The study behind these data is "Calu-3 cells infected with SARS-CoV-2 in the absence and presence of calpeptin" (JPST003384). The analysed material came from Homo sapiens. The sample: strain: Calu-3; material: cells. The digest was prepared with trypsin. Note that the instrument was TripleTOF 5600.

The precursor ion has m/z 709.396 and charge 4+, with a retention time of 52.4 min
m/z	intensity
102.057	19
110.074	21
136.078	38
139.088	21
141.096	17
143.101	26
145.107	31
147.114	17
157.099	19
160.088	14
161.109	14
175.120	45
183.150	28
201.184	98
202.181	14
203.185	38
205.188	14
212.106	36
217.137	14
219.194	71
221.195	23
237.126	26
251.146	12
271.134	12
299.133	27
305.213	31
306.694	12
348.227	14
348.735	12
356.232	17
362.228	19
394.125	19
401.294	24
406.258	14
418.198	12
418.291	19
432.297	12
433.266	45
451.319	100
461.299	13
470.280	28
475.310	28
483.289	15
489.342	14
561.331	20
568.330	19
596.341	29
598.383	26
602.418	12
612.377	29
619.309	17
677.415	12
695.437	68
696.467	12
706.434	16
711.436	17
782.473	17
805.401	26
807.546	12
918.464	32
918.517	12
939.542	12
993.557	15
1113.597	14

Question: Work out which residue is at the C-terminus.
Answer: Lysine [K].

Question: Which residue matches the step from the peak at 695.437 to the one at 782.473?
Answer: Delta = 87.036; match: serine (S) (residue mass 87.032).

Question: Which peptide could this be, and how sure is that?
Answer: (+304.21)-GLHVVEVTYDDVPIPNSPFK(+304.21), 99%

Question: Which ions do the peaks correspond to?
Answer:
m/z 110.074: immonium H
m/z 136.078: immonium Y
m/z 299.133: internal PNS
m/z 305.213: cleaved tag
m/z 306.694: b3++
m/z 348.227: y3++
m/z 356.232: b4++
m/z 362.228: b1
m/z 394.125: internal YDD
m/z 451.319: y1
m/z 470.280: b6++
m/z 475.310: b2
m/z 561.331: b8-H2O++
m/z 598.383: y2
m/z 612.377: b3
m/z 695.437: y3
m/z 711.436: b4
m/z 782.473: y4
m/z 939.542: b6
m/z 993.557: y6

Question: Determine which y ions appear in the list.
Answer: y1, y2, y3, y4 and y6.

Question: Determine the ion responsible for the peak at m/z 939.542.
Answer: m/z 939.542 is b6: the first 6 residues (GLHVVE), charge 1+.

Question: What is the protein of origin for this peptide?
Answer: Filamin-B (FLNB, O75369), residues 1300 to 1319.